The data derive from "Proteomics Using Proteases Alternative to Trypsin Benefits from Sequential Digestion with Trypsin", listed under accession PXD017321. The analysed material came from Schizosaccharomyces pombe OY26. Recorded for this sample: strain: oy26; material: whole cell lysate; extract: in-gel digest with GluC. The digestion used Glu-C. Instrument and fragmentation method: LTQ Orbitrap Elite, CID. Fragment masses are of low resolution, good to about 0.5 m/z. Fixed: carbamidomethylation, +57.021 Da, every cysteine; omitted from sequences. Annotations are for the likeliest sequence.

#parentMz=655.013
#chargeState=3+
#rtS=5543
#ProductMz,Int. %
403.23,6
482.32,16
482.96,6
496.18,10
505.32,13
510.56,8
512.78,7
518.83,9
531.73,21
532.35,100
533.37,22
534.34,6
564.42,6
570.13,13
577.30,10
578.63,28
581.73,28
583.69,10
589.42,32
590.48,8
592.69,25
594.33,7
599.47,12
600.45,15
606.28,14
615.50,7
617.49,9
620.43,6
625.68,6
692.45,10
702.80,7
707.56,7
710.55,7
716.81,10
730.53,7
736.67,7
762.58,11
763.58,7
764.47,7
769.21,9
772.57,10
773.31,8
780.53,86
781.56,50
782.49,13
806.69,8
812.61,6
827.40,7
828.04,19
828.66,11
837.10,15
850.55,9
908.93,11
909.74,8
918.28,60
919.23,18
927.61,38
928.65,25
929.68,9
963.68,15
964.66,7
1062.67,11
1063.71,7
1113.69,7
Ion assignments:
ion	m/z
b3-NH3	403.23
b9++	518.83
y4	532.35
y4 M+1	533.37
b5	564.42
b10++ or y9++	592.69
y5-H2O	615.50
b6	692.45
b12-H2O++	707.56
b12++	716.81
y6-H2O or b7-NH3	762.58
y13++	772.57
y6	780.53
y6 M+1	781.56
b14-H2O++	812.61
b8	850.55
y15++	918.28
y7	927.61
y7 M+1	928.65
y8	1113.69
Candidate peptides:
1. KYQSGKSAWFFTPLRF (high)
Modifications: none
Formula: C96H135N23O22
Theoretical neutral mass: 1962.0152 Da
Share of listed intensity explained: 50%
From protein: Large ribosomal subunit protein eL27A (rpl2701, O14388)
Residues: 121-136
Order taken from the database: Y2-Q3, S4-G5, S7-A8, F11-T12, P13-F16